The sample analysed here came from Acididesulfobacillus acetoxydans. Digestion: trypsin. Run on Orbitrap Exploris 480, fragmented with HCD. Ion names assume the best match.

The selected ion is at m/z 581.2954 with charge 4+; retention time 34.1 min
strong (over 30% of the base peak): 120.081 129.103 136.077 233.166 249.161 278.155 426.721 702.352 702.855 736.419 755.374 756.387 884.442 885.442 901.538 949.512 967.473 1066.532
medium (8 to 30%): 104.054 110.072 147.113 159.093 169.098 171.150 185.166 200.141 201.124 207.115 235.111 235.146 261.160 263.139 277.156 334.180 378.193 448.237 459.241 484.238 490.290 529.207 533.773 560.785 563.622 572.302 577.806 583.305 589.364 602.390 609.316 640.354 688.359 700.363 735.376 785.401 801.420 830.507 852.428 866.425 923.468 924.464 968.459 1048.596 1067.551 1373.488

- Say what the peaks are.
  - y1, 147.113
- y2, 278.155
- y6, 735.376
- y7, 866.425
- y8, 967.473
- y8++, 484.238
- y9, 1066.532
- y9++, 533.773
- y10++, 583.305
- y12++, 700.363
- b5, 640.354
- b6, 755.374
- b6++, 378.193
- b7, 852.428
- b7++, 426.721
- b8, 923.468
- y1-H2O, 129.103
- b14-H2O++, 785.401
- int. AYV, 334.180
- int. HEFD, 529.207
- imm M, 104.054
- imm H, 110.072
- imm F, 120.081
- imm Y, 136.077
- b8 13C, 924.464

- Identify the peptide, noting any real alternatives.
  LIHEFDPAAYVVTMDVKDMK (secure)

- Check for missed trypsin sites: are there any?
  Yes; the enzyme missed 1, after K17.

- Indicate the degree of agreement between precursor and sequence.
  Against the calculated m/z of 581.2932, the error is +3.8 ppm.